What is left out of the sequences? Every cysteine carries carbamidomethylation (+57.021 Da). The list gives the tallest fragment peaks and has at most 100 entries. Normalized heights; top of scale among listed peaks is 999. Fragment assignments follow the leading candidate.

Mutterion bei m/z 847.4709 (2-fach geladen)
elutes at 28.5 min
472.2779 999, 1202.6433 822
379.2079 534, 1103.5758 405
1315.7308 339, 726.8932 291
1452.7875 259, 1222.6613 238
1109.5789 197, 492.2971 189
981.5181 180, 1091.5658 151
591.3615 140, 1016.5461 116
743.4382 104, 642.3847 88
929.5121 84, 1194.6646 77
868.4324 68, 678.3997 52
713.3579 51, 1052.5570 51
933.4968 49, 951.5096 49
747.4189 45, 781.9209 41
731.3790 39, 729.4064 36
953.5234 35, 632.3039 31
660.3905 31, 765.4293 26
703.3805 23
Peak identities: y4 472.2779, y6 +GI 642.3847, y7 +T 743.4382, y8 +W 929.5121, y9 +S 1016.5461, y10 +S 1103.5758, y11 +V 1202.6433, y12 +I 1315.7308, y13 +H 1452.7875, y13²⁺ 726.8932, b3 +IQH 379.2079, b4 +I 492.2971, b5 +V 591.3615, b6 +S 678.3997, b7 +S 765.4293, b8 +W 951.5096, b9 +T 1052.5570, b10 +G 1109.5789, b11 +I 1222.6613, y14-H2O²⁺ 781.9209, b6-H2O 660.3905, b7-H2O 747.4189, b8-H2O 933.4968, b10-H2O 1091.5658, a11 1194.6646
Peptide: IQHIVSSWTGIPVEK
Estimated confidence: 99%
PTMs: none
Mass error: +4.3 ppm
Intensity explained: 92%
Bond coverage: 10 of 14
Source protein: Chaperone protein ClpC1, chloroplastic (CLPC1, Q9FI56)
Protein's organism: Arabidopsis thaliana
Neutral mass: 1692.927 Da
Specificity: one end was not made by the enzyme

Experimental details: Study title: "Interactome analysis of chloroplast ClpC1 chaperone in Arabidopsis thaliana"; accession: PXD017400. The origin of the sample is Arabidopsis thaliana. Sample details: material: rosette leaf, StrepTactin affinity eluate. Proteolysis was carried out with trypsin. Run on Q Exactive.